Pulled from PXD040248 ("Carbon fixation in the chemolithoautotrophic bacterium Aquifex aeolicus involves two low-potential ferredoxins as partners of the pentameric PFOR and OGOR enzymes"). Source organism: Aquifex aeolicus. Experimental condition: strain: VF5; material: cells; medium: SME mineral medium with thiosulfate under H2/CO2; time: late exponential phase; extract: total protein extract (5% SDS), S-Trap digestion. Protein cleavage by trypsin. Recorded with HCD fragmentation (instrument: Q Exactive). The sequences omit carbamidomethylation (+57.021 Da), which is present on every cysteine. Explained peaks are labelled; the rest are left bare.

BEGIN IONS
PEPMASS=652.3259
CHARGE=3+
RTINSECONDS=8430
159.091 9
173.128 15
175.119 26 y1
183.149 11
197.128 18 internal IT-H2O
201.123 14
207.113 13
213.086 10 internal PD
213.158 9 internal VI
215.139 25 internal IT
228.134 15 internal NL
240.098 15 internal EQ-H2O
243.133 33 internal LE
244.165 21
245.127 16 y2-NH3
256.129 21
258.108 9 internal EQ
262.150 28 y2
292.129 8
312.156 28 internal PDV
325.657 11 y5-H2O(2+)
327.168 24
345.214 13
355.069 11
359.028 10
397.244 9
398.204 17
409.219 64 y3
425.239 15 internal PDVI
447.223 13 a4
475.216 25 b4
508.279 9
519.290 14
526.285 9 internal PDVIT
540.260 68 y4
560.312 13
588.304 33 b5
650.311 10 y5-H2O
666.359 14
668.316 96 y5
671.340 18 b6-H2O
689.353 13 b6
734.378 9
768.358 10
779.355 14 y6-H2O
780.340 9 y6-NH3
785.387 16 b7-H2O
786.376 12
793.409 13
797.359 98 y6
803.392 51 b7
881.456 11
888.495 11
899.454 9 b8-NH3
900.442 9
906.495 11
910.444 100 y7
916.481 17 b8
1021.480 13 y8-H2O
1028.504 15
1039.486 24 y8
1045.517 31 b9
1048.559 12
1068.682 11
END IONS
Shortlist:
  YPDVITNLELEQMFSR (confident, 98%)
Chemical formula: C87H135N21O28S
Mass error: +2.7 ppm
Share of listed intensity explained: 73%
Bond coverage: 12 of 15
Source protein: Heterodisulfide reductase subunit A (hdrA, O66715)
Protein's organism: Aquifex aeolicus
Precursor neutral mass: 1953.956 Da
Termini: one end was not made by the enzyme
Order taken from the database: Y1-V4